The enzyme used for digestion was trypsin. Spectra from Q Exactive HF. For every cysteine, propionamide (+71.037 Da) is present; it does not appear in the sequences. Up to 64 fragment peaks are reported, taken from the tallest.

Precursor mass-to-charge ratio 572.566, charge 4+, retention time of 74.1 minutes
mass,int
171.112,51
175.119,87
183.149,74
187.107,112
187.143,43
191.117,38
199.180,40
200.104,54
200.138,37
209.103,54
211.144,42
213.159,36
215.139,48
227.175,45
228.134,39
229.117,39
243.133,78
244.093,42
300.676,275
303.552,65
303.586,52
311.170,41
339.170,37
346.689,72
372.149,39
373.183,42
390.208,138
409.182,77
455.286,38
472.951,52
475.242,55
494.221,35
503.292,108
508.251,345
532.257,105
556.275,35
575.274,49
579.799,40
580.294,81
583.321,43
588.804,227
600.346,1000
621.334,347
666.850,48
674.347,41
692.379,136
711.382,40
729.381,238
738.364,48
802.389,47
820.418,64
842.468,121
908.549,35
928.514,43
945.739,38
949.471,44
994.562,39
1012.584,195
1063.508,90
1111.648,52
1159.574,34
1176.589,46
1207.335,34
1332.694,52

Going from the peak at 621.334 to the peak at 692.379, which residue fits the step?
Gap: 71.045 | Match: alanine (A) | Residue mass: 71.037

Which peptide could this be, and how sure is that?
HAAEVLAQENLVGLLEPINTR
Match confidence: firm

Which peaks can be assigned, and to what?
171.112 [GL internal], 175.119 [y1], 183.149 [PI-CO internal], 199.180 [LL-CO internal], 200.104 [AQ internal], 200.138 [NL-CO internal], 209.103 [b2], 211.144 [PI internal], 213.159 [VL internal], 215.139 [LE-CO internal], 227.175 [LL internal], 228.134 [NL internal], 229.117 [EV internal], 243.133 [LE internal], 244.093 [EN internal], 300.676 [y5++], 311.170 [b6++], 346.689 [b7++], 372.149 [QEN internal], 373.183 [y3-NH3], 390.208 [y3], 409.182 [b4], 475.242 [b9++], 503.292 [y4], 508.251 [b5], 532.257 [b10++], 579.799 [b11-H2O++], 580.294 [b11-NH3++], 583.321 [y5-NH3], 588.804 [b11++], 600.346 [y5], 621.334 [b6], 666.850 [b13++], 692.379 [b7], 711.382 [y6-H2O], 729.381 [y6], 820.418 [b8], 842.468 [y7], 949.471 [b9], 994.562 [y9-H2O], 1012.584 [y9], 1063.508 [b10], 1111.648 [y10], 1159.574 [b11-NH3], 1176.589 [b11], 1332.694 [b13]

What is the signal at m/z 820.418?
Ion: b8. m/z: 820.418. Corresponds to the first 8 residues (HAAEVLAQ), charge 1+.

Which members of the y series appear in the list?
y1, y3, y4, y5, y6, y7, y9 and y10.

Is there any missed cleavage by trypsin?
No site was missed.